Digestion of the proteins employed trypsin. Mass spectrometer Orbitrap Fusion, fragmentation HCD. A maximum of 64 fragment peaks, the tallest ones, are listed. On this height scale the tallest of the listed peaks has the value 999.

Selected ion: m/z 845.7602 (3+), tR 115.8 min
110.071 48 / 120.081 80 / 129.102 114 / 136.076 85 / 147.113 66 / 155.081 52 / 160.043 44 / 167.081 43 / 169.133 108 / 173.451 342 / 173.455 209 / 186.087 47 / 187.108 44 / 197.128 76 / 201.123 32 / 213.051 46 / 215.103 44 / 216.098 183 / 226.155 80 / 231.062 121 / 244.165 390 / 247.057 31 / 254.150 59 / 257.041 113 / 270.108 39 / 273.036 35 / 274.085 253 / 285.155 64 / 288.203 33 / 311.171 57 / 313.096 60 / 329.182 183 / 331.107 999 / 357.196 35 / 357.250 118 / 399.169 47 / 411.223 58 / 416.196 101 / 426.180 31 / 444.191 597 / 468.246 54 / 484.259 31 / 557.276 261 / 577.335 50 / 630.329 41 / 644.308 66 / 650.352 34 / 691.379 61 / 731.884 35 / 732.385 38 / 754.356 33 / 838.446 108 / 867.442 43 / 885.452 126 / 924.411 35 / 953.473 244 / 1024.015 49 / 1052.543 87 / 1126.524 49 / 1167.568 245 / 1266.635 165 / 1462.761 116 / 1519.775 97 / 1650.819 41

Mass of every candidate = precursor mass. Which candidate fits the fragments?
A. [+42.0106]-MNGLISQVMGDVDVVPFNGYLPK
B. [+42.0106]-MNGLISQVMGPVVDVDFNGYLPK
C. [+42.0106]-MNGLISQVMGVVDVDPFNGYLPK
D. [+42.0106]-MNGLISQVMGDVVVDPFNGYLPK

Answer B: [+42.0106]-MNGLISQVMGPVVDVDFNGYLPK.

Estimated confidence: 99%
What each peak is:
147.113  y1
244.165  y2
357.250  y3
577.335  y5
691.379  y6
838.446  y7
953.473  y8
1052.543  y9
1167.568  y10
1266.635  y11
1462.761  y13
731.884  y13^2
1519.775  y14
1650.819  y15
885.452  b8
129.102  y1-18
226.155  y2-18
867.442  b8-18
254.150  GPV internal
285.155  NGL internal
311.171  ISQ-18 internal
329.182  ISQ internal
411.223  PVVD internal
416.196  QVMG internal
120.081  Imm-F
136.076  Imm-Y
732.385  y13^2 M+1